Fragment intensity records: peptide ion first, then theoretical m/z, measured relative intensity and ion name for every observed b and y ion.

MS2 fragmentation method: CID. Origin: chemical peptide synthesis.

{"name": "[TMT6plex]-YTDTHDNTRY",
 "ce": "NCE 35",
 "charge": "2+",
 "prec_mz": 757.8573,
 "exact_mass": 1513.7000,
 "mz_array": [1177.532, 1122.481, 1076.485, 1021.433, 962.442, 906.406, 847.415, 805.359, 710.356, 668.300, 667.320, 609.308, 589.270, 561.744, 553.273, 538.746, 511.220, 494.281, 481.724, 439.230, 393.234, 338.182],
 "intensity_array": [1, 12, 3, 5, 71, 91, 8, 6, 11, 10, 35, 100, 3, 2, 66, 4, 3, 6, 2, 3, 9, 2],
 "ann": ["b8", "y9", "b7", "y8", "b6", "y7", "b5", "y6", "b4", "y5", "b9 2+", "b3", "b8 2+", "y9 2+", "y4", "b7 2+", "y8 2+", "b2", "b6 2+", "y3", "b1", "y2"]}

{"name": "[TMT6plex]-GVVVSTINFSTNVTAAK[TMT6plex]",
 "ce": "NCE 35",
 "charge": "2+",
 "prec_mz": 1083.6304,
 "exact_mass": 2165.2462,
 "mz_array": [1790.985, 1781.001, 1719.948, 1681.932, 1648.911, 1582.864, 1547.863, 1495.832, 1448.795, 1394.784, 1334.752, 1281.700, 1233.704, 1167.657, 1146.672, 1020.589, 999.604, 940.538, 933.557, 891.004, 885.561, 841.470, 832.509, 791.936, 772.477, 748.420, 718.466, 697.896, 671.429, 641.354, 619.398, 584.397, 518.350, 485.328, 447.313, 386.260, 376.276],
 "intensity_array": [23, 19, 12, 31, 15, 69, 38, 31, 19, 38, 12, 100, 19, 50, 46, 96, 65, 4, 35, 4, 46, 12, 31, 4, 46, 12, 23, 8, 42, 8, 50, 69, 27, 65, 31, 35, 58],
 "ann": ["b16", "y15", "b15", "y14", "b14", "y13", "b13", "y12", "b12", "y11", "b11", "y10", "b10", "y9", "b9", "y8", "b8", "y16 2+", "y7", "y15 2+", "b7", "y14 2+", "y6", "y13 2+", "b6", "y12 2+", "y5", "y11 2+", "b5", "y10 2+", "y4", "b4", "y3", "b3", "y2", "b2", "y1"]}

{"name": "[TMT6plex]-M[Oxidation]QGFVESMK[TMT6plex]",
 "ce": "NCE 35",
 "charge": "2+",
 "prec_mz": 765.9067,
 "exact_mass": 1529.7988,
 "mz_array": [1155.538, 1154.608, 1026.549, 1024.497, 969.528, 937.465, 822.459, 808.422, 723.391, 709.354, 594.348, 577.807, 562.286, 507.316, 505.264, 377.206, 376.276],
 "intensity_array": [34, 40, 47, 11, 19, 48, 38, 20, 61, 24, 100, 3, 5, 20, 11, 26, 47],
 "ann": ["b8", "y8", "y7", "b7", "y6", "b6", "y5", "b5", "y4", "b4", "y3", "y8 2+", "b3", "y2", "b2", "b1", "y1"]}

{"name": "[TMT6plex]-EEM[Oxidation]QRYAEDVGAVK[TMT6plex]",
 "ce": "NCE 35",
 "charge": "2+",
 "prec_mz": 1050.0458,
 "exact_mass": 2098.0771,
 "mz_array": [1397.620, 870.943, 817.498, 702.471, 603.403, 376.276],
 "intensity_array": [50, 12, 25, 100, 12, 25],
 "ann": ["b9", "y13 2+", "y6", "y5", "y4", "y1"]}

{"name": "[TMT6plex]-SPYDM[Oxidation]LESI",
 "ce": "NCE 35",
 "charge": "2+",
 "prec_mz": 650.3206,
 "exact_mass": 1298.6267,
 "mz_array": [1168.539, 1081.507, 983.439, 952.465, 839.381, 723.323, 692.345, 608.296, 577.318, 461.261, 414.255, 348.177, 317.202, 219.134],
 "intensity_array": [5, 100, 8, 37, 42, 6, 8, 10, 18, 5, 5, 6, 11, 27],
 "ann": ["b8", "b7", "y8", "b6", "b5", "y6", "b4", "y5", "b3", "y4", "b2", "y3", "b1", "y2"]}

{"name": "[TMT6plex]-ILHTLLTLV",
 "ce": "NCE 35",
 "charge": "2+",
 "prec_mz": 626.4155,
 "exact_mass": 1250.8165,
 "mz_array": [1021.661, 920.613, 909.577, 807.529, 694.445, 593.397, 567.876, 511.334, 460.810, 456.338, 455.292, 445.302, 404.268, 398.750, 347.726, 343.254],
 "intensity_array": [6, 19, 68, 16, 3, 26, 94, 100, 68, 19, 74, 6, 26, 6, 10, 16],
 "ann": ["b7", "b6", "y8", "b5", "b4", "b3", "b8 2+", "b7 2+", "b6 2+", "b2", "y8 2+", "y4", "b5 2+", "y7 2+", "b4 2+", "b1"]}

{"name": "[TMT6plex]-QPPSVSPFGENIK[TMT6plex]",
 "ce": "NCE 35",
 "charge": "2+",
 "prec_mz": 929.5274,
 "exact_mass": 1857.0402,
 "mz_array": [1500.826, 1482.779, 1369.695, 1255.652, 1219.688, 1126.609, 1069.588, 1033.588, 936.535, 825.467, 789.467, 738.435, 732.445, 702.390, 639.366, 603.403, 560.814, 517.298, 489.360, 376.276],
 "intensity_array": [2, 9, 5, 7, 8, 2, 4, 100, 2, 66, 13, 1, 3, 1, 1, 14, 2, 4, 6, 21],
 "ann": ["y12", "b12", "b11", "b10", "y9", "b9", "b8", "y7", "y6", "b6", "y5", "b5", "y4", "y11 2+", "b4", "y3", "y8 2+", "y7 2+", "y2", "y1"]}

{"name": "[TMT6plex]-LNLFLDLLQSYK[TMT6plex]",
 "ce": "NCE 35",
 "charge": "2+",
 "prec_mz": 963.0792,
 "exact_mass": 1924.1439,
 "mz_array": [1582.904, 1549.883, 1468.861, 1386.819, 1355.777, 1299.787, 1208.709, 1171.729, 1095.625, 1058.645, 980.598, 945.561, 867.514, 830.534, 791.956, 754.430, 734.934, 717.450, 626.371, 604.858, 570.381, 539.339, 490.803, 457.297, 376.276, 343.254],
 "intensity_array": [15, 5, 7, 5, 21, 16, 28, 17, 19, 14, 52, 100, 18, 16, 2, 20, 3, 33, 21, 1, 14, 13, 4, 19, 19, 17],
 "ann": ["y11", "b11", "y10", "b10", "y9", "b9", "y8", "b8", "y7", "b7", "y6", "b6", "y5", "b5", "y11 2+", "y4", "y10 2+", "b4", "y3", "y8 2+", "b3", "y2", "y6 2+", "b2", "y1", "b1"]}

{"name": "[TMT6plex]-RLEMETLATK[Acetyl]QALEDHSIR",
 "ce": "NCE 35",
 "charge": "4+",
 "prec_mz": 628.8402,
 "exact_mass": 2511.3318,
 "mz_array": [1274.698, 1173.650, 1113.075, 1102.613, 1069.559, 1068.543, 1001.030, 989.529, 943.516, 942.978, 940.485, 888.481, 878.995, 877.458, 869.448, 822.453, 812.936, 786.935, 780.081, 762.412, 759.438, 756.363, 742.386, 722.905, 713.375, 709.697, 705.870, 672.002, 670.352, 667.689, 637.852, 619.828, 587.329, 586.332, 585.307, 551.810, 548.638, 542.293, 534.775, 524.959, 512.294, 508.611, 499.355, 495.268, 482.273, 470.916, 470.746, 447.237, 444.744, 435.227, 413.554, 386.271, 380.223, 378.685, 375.235, 356.853, 314.164, 288.203, 256.651, 252.793, 188.121],
 "intensity_array": [2, 3, 1, 8, 8, 9, 16, 4, 11, 6, 31, 3, 11, 5, 45, 70, 15, 50, 17, 7, 9, 67, 16, 43, 29, 9, 9, 9, 13, 4, 100, 29, 70, 20, 44, 25, 53, 13, 10, 11, 44, 7, 11, 15, 16, 14, 7, 8, 11, 9, 4, 5, 2, 4, 12, 2, 7, 8, 5, 2, 1],
 "ann": ["b9", "b8", "b17 2+", "b7", "b16 2+", "y9", "b15 2+", "b6", "b14 2+", "y16 2+", "y8", "b5", "b13 2+", "y15 2+", "y7", "b12 2+", "y14 2+", "b11 2+", "b18 3+", "y13 2+", "b4", "y6", "b17 3+", "b10 2+", "b16 3+", "y18 3+", "y12 2+", "y17 3+", "y11 2+", "b15 3+", "b9 2+", "y10 2+", "b8 2+", "b13 3+", "y15 3+", "b7 2+", "b12 3+", "y14 3+", "y9 2+", "b11 3+", "y4", "y13 3+", "b2", "b6 2+", "b10 3+", "y12 3+", "y8 2+", "y11 3+", "b5 2+", "y7 2+", "y10 3+", "b1", "b4 2+", "y6 2+", "y3", "y9 3+", "y5 2+", "y2", "y4 2+", "y6 3+", "y3 2+"]}

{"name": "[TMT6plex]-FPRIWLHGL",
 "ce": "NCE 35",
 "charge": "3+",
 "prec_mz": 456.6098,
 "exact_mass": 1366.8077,
 "mz_array": [1042.640, 738.430, 625.346, 618.864, 590.353, 521.824, 474.291, 465.282, 447.769, 439.266, 377.239, 372.242, 369.719, 326.182, 315.700, 189.123],
 "intensity_array": [2, 2, 2, 34, 100, 92, 8, 14, 1, 4, 4, 1, 1, 10, 8, 16],
 "ann": ["b6", "y6", "y5", "b8 2+", "b7 2+", "b6 2+", "b2", "b5 2+", "y7 2+", "y4", "b1", "b4 2+", "y6 2+", "y3", "b3 2+", "y2"]}